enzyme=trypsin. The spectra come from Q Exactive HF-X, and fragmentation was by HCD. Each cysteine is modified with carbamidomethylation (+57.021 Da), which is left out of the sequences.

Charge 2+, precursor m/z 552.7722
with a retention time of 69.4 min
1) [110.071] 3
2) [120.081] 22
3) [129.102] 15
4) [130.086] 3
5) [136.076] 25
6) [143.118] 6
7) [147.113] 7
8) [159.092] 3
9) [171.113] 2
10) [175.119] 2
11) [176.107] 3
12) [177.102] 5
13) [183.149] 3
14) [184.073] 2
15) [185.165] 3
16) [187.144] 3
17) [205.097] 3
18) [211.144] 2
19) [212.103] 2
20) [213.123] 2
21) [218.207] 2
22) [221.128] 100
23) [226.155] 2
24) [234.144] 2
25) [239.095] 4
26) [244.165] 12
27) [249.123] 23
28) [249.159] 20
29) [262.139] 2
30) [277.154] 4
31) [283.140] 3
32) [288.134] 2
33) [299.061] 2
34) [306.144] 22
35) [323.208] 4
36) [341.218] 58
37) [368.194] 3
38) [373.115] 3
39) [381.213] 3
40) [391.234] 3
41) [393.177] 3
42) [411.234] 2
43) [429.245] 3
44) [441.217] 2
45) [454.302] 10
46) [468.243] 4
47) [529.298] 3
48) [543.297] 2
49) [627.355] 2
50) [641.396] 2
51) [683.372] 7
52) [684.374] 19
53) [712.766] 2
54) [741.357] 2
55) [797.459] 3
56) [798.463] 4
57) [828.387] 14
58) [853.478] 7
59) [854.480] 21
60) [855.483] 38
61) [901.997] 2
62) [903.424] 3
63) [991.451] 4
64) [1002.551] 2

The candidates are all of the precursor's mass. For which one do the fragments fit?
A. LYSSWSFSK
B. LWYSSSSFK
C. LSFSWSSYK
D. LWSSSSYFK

Which one? A, LYSSWSFSK. Matched b and y ions stand at 8 for A, 4 for B, 2 for C and 2 for D.

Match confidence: 0.99
Fragment matches: 136.076 is imm. Y, 120.081 is imm. F, 249.159 is a2+, 129.102 is y1-H2O+, 828.387 is y7+, 147.113 is y1+, 277.154 is b2+, 468.243 is y4+, 991.451 is y8+, 130.086 is y1-NH3+, 381.213 is y3+, 159.092 is imm. W, 234.144 is y2+, 741.357 is y6+
Probably mixed in: TFGIGGDLPPK, 2+, precursor 551.30. Ions: 244.165 is y2+, 249.123 is b2+, 306.144 is b3+, 341.218 is y3+, 454.302 is y4+, 683.372 is y7+, 853.478 is y9+